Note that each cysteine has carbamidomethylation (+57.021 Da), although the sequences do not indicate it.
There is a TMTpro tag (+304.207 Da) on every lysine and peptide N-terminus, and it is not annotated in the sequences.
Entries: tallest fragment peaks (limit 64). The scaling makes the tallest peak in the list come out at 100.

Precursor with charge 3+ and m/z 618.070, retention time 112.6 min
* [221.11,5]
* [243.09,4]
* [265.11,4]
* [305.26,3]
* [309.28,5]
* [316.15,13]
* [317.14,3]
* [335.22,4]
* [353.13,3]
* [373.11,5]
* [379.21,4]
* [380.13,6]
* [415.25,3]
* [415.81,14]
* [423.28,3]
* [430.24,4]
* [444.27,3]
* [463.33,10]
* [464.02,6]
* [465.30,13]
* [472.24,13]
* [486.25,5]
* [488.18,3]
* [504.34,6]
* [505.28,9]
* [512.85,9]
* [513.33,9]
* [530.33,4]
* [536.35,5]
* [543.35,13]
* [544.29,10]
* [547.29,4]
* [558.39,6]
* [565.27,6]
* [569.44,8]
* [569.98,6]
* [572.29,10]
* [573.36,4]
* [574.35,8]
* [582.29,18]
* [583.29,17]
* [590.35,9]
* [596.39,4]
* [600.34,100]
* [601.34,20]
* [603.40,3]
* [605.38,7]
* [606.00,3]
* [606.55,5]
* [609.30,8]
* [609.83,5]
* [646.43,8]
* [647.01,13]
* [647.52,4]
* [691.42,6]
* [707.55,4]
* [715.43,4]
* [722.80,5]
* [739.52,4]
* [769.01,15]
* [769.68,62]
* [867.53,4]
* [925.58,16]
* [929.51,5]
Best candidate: VVPLLVVLTAARPVT (0.99)
Mods: only the fixed ones | Monoisotopic mass: 1851.1882 Da | Matched intensity: 43% | Backbone bonds with an ion: 7 of 14 | Protein match: HTH arsR-type domain-containing protein (KY5_3893c, A0A291QB26) | Residues: 154-168 | Species: Streptomyces formicae
Peaks accounted for:
- 600.34: b(3)+
- 601.34: b(3)+ M+1
- 582.29: b(3)-H2O+
- 925.58: b(6)+
- 769.01: b(12)++
- 472.24: y(4)+
- 316.15: y(3)+
- 543.35: y(5)+
- 572.29: a(3)+
- 463.33: b(6)++
- 512.85: b(7)++
- 505.28: y(10)-NH3++ or y(10)-H2O++
- 569.44: b(8)++
- 715.43: y(7)+

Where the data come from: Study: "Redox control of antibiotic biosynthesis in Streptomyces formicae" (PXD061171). The sample was prepared from Streptomyces formicae. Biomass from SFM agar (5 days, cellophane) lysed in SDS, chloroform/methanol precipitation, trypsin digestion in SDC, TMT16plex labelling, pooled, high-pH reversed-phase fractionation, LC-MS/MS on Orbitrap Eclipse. Sample conditions: material: whole-cell biomass; medium: SFM agar; time: 5 days growth. Proteolysis: trypsin. Fragmentation: CID; instrument: Orbitrap Eclipse. Fragment tolerance: 0.5 m/z.